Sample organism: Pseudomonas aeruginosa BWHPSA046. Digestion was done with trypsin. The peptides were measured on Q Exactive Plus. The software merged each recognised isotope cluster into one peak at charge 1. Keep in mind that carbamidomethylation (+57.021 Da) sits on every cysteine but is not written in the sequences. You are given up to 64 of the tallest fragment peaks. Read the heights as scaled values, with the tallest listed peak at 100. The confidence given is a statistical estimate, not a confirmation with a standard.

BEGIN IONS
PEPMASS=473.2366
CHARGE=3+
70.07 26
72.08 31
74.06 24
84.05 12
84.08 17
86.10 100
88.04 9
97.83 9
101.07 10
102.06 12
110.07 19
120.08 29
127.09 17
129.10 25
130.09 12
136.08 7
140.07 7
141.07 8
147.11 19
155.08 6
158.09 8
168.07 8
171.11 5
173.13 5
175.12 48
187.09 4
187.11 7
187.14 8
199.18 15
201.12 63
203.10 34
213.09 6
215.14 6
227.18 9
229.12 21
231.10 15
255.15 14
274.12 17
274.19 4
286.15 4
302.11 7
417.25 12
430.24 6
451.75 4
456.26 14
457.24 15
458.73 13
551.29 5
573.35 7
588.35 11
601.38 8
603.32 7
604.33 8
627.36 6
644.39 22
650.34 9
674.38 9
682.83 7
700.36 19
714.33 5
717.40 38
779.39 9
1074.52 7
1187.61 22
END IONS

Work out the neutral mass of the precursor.
1416.688 Da, from (m/z − 1.00728) × 3.

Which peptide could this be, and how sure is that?
TELGTHEGLEGFK
ID confidence: secure, 99%

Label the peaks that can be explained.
[(74.06, "y1 2+"), (84.05, "immonium E-H2O"), (84.08, "immonium K-NH3"), (86.10, "immonium L/I"), (102.06, "immonium E"), (110.07, "immonium H"), (120.08, "immonium F"), (129.10, "y1-H2O"), (130.09, "y1-NH3"), (147.11, "y1"), (203.10, "a2"), (213.09, "b2-H2O"), (231.10, "b2"), (458.73, "y8 2+"), (650.34, "y6"), (779.39, "y7"), (1074.52, "y10"), (1187.61, "y11")]

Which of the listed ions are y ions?
y1, y6, y7, y8, y10 and y11.

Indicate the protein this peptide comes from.
Xylulose 5-phosphate 3-epimerase (xpkA, A0A0C6EZM6), residues 271 to 283 (shared; other genes: 8).

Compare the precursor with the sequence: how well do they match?
Calculated m/z 473.2368 implies an error of -0.4 ppm.

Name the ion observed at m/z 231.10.
m/z 231.10 is due to b2, that is, the first 2 residues (TE), charge 1+.